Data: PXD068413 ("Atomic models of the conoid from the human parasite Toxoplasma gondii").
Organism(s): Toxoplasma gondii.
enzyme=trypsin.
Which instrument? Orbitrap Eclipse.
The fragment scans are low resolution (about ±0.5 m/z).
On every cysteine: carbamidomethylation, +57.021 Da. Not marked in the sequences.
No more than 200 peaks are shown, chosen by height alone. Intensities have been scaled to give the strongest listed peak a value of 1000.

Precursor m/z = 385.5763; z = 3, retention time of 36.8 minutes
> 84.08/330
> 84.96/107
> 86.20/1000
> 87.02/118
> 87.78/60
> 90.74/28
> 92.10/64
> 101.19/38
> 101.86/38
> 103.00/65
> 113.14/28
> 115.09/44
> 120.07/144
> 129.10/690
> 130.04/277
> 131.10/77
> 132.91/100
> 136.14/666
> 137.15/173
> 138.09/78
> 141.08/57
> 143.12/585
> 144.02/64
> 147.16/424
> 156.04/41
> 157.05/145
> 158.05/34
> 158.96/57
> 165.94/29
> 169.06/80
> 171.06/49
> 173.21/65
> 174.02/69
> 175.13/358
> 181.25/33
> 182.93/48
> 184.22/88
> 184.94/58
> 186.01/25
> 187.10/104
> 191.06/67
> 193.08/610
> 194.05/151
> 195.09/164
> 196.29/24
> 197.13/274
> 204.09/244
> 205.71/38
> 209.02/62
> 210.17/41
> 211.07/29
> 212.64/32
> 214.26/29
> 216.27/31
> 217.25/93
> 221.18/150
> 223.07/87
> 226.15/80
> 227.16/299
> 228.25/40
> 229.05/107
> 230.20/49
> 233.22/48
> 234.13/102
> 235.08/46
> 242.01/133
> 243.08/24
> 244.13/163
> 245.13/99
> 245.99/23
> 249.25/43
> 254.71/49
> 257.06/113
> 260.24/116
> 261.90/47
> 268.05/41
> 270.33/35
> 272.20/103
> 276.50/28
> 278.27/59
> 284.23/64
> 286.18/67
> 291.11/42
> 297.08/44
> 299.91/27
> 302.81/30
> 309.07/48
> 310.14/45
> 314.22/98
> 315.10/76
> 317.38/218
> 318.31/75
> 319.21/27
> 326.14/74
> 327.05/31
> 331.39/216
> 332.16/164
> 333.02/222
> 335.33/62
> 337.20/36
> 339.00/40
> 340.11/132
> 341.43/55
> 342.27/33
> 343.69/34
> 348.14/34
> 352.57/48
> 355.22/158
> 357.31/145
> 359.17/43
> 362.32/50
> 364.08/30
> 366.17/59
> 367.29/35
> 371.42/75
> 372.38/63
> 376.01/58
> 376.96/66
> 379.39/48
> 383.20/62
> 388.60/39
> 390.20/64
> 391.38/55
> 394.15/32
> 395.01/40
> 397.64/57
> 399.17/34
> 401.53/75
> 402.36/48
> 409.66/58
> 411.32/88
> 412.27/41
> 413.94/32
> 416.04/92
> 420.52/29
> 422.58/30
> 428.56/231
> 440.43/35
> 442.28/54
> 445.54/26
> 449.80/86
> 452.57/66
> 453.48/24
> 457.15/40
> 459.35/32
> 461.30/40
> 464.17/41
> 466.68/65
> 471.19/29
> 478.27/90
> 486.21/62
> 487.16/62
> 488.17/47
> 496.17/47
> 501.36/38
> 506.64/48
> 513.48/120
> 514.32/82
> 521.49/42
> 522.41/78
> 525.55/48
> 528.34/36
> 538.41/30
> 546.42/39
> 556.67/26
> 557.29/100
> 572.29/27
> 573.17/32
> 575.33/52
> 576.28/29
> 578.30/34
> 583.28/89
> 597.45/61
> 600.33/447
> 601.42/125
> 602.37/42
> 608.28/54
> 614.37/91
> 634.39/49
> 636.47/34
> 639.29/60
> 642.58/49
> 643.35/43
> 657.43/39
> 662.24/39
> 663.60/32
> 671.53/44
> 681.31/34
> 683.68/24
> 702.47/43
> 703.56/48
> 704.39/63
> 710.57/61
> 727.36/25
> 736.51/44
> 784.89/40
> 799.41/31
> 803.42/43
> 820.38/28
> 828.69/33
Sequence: IADKLTPVLGK
Confidence in the match: near certain, 99%
Modified residues: none; Monoisotopic mass: 1153.7071 Da; Precursor error: +0.0 ppm; Intensity explained: 17%; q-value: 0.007; Protein: Ribosomal L1p/L10e family protein (TGME49_314750, A0A125YLK2); Position in protein: 239-249; Taxon: Toxoplasma gondii; Observed mass: 1153.707 Da
Peak assignments:
imm(L/I) 86.20
y1-H2O 129.10
y1 147.16
y2 204.09
y8^2 428.56
y3 317.38
y5 513.48
a3 272.20
y6 614.37